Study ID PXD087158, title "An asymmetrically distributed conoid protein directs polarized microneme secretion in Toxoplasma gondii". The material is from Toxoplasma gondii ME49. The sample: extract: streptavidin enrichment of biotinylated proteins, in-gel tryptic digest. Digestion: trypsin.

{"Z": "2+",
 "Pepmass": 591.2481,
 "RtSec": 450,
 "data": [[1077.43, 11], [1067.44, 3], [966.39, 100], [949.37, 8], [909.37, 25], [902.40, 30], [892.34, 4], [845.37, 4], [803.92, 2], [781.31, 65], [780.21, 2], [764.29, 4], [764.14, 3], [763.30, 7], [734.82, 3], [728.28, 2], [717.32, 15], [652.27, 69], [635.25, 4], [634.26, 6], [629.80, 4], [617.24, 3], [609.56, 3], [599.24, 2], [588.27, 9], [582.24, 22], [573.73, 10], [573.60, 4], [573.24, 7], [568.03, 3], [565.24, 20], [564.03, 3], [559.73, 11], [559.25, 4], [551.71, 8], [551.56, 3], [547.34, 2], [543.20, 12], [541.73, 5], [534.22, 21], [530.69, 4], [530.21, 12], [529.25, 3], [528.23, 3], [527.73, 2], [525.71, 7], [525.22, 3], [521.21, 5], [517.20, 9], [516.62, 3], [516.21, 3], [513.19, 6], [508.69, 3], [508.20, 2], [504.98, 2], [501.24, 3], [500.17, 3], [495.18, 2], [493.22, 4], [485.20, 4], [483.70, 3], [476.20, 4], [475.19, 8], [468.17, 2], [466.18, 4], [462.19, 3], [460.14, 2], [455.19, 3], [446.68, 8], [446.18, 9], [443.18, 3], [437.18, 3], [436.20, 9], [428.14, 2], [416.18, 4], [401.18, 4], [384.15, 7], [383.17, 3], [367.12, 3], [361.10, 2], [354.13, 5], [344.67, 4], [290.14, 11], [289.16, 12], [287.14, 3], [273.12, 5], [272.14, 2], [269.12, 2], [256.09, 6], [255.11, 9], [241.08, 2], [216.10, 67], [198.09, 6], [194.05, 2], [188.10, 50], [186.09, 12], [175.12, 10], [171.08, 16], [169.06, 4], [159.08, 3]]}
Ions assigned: 175.12 -> y1 +R; 289.16 -> y2 +N; 436.20 -> y3 +M[Oxidation]; 565.24 -> y4 +E; 652.27 -> y5 +S; 781.31 -> y6 +E; 909.37 -> y7 +Q; 455.19 -> y7++; 966.39 -> y8 +G; 483.70 -> y8++; 1067.44 -> y9 +T; 534.22 -> y9++; 216.10 -> b2 +NT; 273.12 -> b3 +G; 401.18 -> b4 +Q; 272.14 -> y2-NH3; 501.24 -> y4-CH4SO; 588.27 -> y5-CH4SO; 634.26 -> y5-H2O; 635.25 -> y5-NH3; 717.32 -> y6-CH4SO; 763.30 -> y6-H2O; 764.29 -> y6-NH3; 845.37 -> y7-CH4SO; 892.34 -> y7-NH3; 446.18 -> y7-H2O++; 446.68 -> y7-NH3++; 902.40 -> y8-CH4SO; 949.37 -> y8-NH3; 475.19 -> y8-NH3++; 525.22 -> y9-H2O++; 525.71 -> y9-NH3++; 198.09 -> b2-H2O; 255.11 -> b3-H2O; 256.09 -> b3-NH3; 383.17 -> b4-H2O; 384.15 -> b4-NH3; 513.19 -> b5-NH3; 599.24 -> b6-H2O; 728.28 -> b7-H2O; 188.10 -> a2; 559.25 -> precursor-CH4SO++; 582.24 -> precursor-H2O++; 159.08 -> int. TG; 186.09 -> int. GQ; 269.12 -> int. TGQ-H2O; 287.14 -> int. TGQ; 416.18 -> int. TGQE
Candidate: NTGQESEM[Oxidation]NR (confidence 0.99)
Formula: C43H72N16O21S
Precursor mass error: +3.2 ppm
Backbone bonds with an ion: 9 of 9
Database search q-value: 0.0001
Protein match: fructose-bisphosphatase (TGME49_247510, A0A125YGG4)
Residues: 55-64
Protein's organism: Toxoplasma gondii